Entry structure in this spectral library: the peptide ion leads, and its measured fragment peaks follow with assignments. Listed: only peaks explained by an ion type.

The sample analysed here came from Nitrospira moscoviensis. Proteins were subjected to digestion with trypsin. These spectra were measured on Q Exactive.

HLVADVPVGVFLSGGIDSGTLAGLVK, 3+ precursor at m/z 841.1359
246.181[16] = y2
251.150[15] = b2
254.149[39] = int(PVG)
366.704[17] = b7^2+
416.287[20] = y4
444.748[22] = b9^2+
487.325[20] = y5
494.288[17] = b10^2+
536.283[28] = b5
600.410[15] = y6
617.349[15] = b6-H2O
635.349[100] = b6
758.477[21] = y8
831.468[19] = b8
845.505[25] = y9
888.489[76] = b9
960.529[35] = y10
987.564[50] = b10
988.562[54] = b10 isotope
1130.639[20] = y12
1187.668[25] = y13
1274.688[48] = y14
Probability: 0.99

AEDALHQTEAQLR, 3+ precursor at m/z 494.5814
110.071[94] = H immonium
158.092[10] = y1-NH3
159.076[11] = int(DA-CO)
173.091[100] = a2
175.118[42] = y1
187.071[8] = int(DA)
201.086[38] = b2
251.148[14] = int(LH)
266.122[19] = int(HQ)
288.200[8] = y2
316.111[20] = b3
322.183[6] = int(ALH)
437.212[10] = int(DALH)
482.745[10] = y8-H2O^2+
487.297[26] = y4
491.753[45] = y8^2+
616.335[12] = y5
632.807[8] = y11-NH3^2+
641.323[12] = y11^2+
654.318[7] = b12^2+
717.383[49] = y6
827.423[14] = y7-H2O
828.420[16] = y7-NH3
845.443[53] = y7
Probability: 0.99

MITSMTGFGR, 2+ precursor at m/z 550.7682
86.097[100] = L/I immonium
104.054[29] = M immonium
112.088[6] = R-NH3 immonium
120.081[57] = F immonium
157.109[3] = y1-H2O
158.093[6] = y1-NH3
175.120[26] = y1
217.137[84] = a2
232.142[3] = y2
245.131[15] = b2
436.232[8] = y4
537.279[13] = y5
668.315[11] = y6
755.354[12] = y7
856.399[31] = y8
Probability: 0.99

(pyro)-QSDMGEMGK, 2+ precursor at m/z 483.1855
84.044[55] = a1
84.081[86] = K-NH3 immonium
88.039[53] = D immonium
102.055[43] = E immonium
104.053[83] = M immonium
129.102[87] = y1-H2O
130.086[54] = y1-NH3
147.112[71] = y1
181.060[29] = b2-H2O
186.123[19] = y2-H2O
204.134[100] = y2
314.095[28] = b3
335.172[60] = y3
521.235[97] = y5
652.280[34] = y6
Probability: 0.99

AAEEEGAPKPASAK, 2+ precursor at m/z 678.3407
102.055[28] = E immonium
115.086[38] = a2
129.101[27] = y1-H2O
130.086[14] = y1-NH3
143.081[73] = b2
147.112[28] = y1
169.097[11] = int(AP)
173.091[6] = int(AE-CO)
201.086[20] = int(AE)
218.149[11] = y2
226.118[4] = int(GAP)
226.153[60] = int(PK)
231.097[9] = int(EE-CO)
241.080[24] = int(EE-H2O)
256.127[20] = int(PAS)
258.106[5] = int(EGA)
259.091[32] = int(EE)
272.123[35] = b3
305.180[21] = y3
312.116[6] = int(AEE-H2O)
316.112[7] = int(EEG)
327.163[5] = int(PASA)
330.127[12] = int(AEE)
370.123[8] = int(EEE-H2O)
376.218[5] = y4
384.220[8] = int(KPAS)
388.133[6] = int(EEE)
394.243[5] = int(APKP)
401.160[9] = b4
413.741[8] = y9^2+
455.258[10] = y5-H2O
473.270[100] = y5
478.259[5] = y10^2+
533.774[9] = y11-H2O^2+
542.781[9] = y11^2+
552.309[17] = int(PKPASA)
598.296[9] = y12-H2O^2+
601.357[8] = y6
607.301[13] = y12^2+
642.813[7] = y13^2+
680.399[5] = y7-H2O
698.414[83] = y7
769.447[14] = y8
826.473[46] = y9
937.502[9] = y10-H2O
955.511[25] = y10
1084.543[12] = y11
Probability: 0.99

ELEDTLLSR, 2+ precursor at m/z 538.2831
84.044[12] = E-H2O immonium
86.097[100] = L/I immonium
102.055[25] = a1
175.118[13] = y1
215.138[49] = a2
225.122[11] = b2-H2O
243.132[11] = b2
245.122[4] = y2-NH3
262.150[15] = y2
330.167[2] = int(DTL)
344.179[21] = a3
354.165[5] = b3-H2O
375.232[18] = y3
443.249[4] = int(DTLL)
488.316[12] = y4
570.239[3] = b5-H2O
589.364[18] = y5
704.391[17] = y6
815.428[3] = y7-H2O
833.428[16] = y7
Probability: 0.99